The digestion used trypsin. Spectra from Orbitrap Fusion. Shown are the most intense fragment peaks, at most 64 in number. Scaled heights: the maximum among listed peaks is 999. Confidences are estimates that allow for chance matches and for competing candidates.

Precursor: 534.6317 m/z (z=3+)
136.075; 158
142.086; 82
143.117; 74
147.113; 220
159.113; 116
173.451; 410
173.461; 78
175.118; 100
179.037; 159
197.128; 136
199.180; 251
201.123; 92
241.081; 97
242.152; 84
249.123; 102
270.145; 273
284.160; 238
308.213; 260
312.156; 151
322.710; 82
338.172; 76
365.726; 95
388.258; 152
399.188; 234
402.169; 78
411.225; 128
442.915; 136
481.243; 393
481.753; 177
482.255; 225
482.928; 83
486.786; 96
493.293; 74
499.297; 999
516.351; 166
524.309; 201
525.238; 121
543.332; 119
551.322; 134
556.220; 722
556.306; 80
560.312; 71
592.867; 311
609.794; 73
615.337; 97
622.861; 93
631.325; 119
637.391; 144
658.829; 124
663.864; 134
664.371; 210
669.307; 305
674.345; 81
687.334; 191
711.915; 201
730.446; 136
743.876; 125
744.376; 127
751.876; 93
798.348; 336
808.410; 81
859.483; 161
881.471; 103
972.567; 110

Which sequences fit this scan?
#1 [Acetyl]-M[Oxidation]DIVLLEDVKALGK	0.99

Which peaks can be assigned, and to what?
* 592.867 = y11²⁺
* 308.213 = y6²⁺
* 147.113 = y1
* 516.351 = y5
* 859.483 = y8
* 388.258 = y4
* 730.446 = y7
* 543.332 = y10²⁺
* 159.113 = y3²⁺
* 972.567 = y9
* 241.081 = b2-CH4SO
* 486.786 = y9²⁺
* 365.726 = y7²⁺

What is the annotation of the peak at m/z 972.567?
The ion at m/z 972.567 is y9, corresponding to the last 9 residues (LEDVKALGK), charge 1+.

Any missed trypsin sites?
The number of missed sites is 1: after K10.

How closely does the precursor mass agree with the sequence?
The computed m/z is 534.6321; the error is therefore -0.8 ppm.

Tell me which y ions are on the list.
y1, y3, y4, y5, y6, y7, y8, y9, y10 and y11.